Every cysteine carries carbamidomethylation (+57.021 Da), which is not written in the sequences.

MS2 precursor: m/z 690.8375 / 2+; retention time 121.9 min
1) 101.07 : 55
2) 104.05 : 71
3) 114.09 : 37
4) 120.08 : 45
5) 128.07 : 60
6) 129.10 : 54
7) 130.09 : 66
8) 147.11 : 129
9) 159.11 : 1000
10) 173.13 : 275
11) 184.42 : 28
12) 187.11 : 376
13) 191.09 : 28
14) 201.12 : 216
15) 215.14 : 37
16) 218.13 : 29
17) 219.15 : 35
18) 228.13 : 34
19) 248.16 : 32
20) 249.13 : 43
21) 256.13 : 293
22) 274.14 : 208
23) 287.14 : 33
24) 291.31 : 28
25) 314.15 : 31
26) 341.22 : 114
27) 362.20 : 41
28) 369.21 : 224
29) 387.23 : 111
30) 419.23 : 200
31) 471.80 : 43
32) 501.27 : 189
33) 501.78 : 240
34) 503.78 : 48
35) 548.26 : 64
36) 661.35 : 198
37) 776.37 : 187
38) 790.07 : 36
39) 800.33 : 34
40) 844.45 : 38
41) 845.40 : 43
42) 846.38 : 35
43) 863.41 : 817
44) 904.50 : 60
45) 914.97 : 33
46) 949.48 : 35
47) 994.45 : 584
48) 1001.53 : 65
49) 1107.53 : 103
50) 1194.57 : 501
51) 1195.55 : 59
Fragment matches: 147.11 is y1 +K, 248.16 is y2 +T, 362.20 is y3 +N, 419.23 is y4 +G, 548.26 is y5 +E, 661.35 is y6 +L, 776.37 is y7 +D, 863.41 is y8 +S, 994.45 is y9 +M, 1107.53 is y10 +L, 1194.57 is y11 +S, 187.11 is b2 +SV, 274.14 is b3 +S, 387.23 is b4 +L, 129.10 is y1-H2O, 130.09 is y1-NH3, 845.40 is y8-H2O, 846.38 is y8-NH3, 256.13 is b3-H2O, 369.21 is b4-H2O, 159.11 is a2, 173.13 is int SL-CO, 201.12 is int SL, 104.05 is imm(M)
Putative peptide: SVSLMSDLEGNTK (99%)
PTMs: none
Precursor error: +0.1 ppm
Intensity explained: 79%
Bond coverage: 11 of 12
Measured neutral mass: 1379.660 Da

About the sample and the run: The sample under study is from Homo sapiens. Sample conditions: material: colorectal tissue, microdissected cells (FFPE); clinical group: normal mucosa. Fragmentation used: HCD.